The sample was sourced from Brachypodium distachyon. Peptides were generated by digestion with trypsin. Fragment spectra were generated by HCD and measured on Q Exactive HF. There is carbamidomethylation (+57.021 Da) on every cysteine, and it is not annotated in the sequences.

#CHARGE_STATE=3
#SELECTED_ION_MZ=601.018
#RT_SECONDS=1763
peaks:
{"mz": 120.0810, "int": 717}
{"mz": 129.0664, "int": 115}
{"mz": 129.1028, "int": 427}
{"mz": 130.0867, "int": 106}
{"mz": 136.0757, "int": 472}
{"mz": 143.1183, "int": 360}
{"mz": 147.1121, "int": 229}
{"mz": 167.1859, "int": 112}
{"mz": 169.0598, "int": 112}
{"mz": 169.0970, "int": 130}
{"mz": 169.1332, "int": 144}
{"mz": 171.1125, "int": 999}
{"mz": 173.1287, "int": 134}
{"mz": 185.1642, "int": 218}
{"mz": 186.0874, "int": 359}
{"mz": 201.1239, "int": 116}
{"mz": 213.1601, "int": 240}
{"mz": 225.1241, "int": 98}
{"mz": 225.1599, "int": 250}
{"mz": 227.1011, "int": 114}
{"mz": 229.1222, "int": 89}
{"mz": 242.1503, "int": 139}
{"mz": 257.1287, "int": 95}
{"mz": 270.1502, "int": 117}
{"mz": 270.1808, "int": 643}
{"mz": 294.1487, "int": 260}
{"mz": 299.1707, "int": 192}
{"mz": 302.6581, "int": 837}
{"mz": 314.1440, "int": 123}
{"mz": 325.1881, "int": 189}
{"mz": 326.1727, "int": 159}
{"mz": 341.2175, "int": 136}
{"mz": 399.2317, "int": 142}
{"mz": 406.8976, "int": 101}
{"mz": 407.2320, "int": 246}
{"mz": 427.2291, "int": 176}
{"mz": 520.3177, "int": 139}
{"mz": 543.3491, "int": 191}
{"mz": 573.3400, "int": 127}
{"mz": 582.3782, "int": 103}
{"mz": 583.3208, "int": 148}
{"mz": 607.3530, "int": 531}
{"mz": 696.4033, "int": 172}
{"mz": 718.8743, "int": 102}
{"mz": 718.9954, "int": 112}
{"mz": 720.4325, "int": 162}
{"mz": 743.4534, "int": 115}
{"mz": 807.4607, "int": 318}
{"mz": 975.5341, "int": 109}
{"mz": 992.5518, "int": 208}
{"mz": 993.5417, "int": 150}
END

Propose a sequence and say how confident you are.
{"VAVLGAAGGIGQSLSLLM(ox)K": 0.99}

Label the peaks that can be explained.
y1-H2O at 129.1028, y1-NH3 at 130.0867, a2 at 143.1183, y1 at 147.1121, b2 at 171.1125, int(AGG) at 186.0874, int(LGA) at 242.1503, b3 at 270.1808, y2 at 294.1487, int(IGQ) at 299.1707, int(AVLG) at 341.2175, y3 at 407.2320, y4 at 520.3177, y5-CH4SO at 543.3491, y5 at 607.3530, b9 at 696.4033, y6 at 720.4325, y7 at 807.4607, y9 at 992.5518

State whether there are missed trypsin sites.
Missed cleavages: none.

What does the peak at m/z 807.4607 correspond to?
For m/z 807.4607, the assignment is y7: the last 7 residues (SLSLLMK), charge 1+.

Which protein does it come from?
Malate dehydrogenase (LOC100841882, A0A0Q3GPP4), residues 50 to 68.